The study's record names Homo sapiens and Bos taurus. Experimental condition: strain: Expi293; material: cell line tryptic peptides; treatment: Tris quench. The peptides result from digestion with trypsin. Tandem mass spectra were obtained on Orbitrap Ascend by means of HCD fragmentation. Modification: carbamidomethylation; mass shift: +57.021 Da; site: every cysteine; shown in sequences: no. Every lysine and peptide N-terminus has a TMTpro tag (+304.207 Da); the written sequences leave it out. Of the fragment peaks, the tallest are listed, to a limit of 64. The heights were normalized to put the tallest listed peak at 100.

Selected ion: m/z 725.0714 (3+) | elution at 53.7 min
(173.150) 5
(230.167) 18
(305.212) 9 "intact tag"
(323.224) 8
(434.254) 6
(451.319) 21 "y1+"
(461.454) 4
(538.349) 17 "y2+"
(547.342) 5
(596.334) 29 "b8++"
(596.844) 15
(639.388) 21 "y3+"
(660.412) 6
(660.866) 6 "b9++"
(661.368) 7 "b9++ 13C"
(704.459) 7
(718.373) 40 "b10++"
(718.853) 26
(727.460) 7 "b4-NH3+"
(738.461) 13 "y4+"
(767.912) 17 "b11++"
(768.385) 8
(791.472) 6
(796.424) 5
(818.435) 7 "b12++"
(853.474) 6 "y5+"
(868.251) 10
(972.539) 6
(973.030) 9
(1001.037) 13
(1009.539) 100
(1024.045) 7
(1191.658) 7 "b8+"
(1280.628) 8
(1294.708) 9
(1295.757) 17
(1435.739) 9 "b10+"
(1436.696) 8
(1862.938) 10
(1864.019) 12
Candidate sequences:
1) RIGIFGQDEDVTSK | high, 90%
Modifications: only the fixed ones
Chemical formula: C83[13C]14H159N21[15N]4O30
Theoretical neutral mass: 2172.2036 Da
Precursor mass error: -5.2 ppm
Explained intensity: 40%
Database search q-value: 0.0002
Source protein: Sarcoplasmic/endoplasmic reticulum calcium ATPase 2 (ATP2A2, P16615)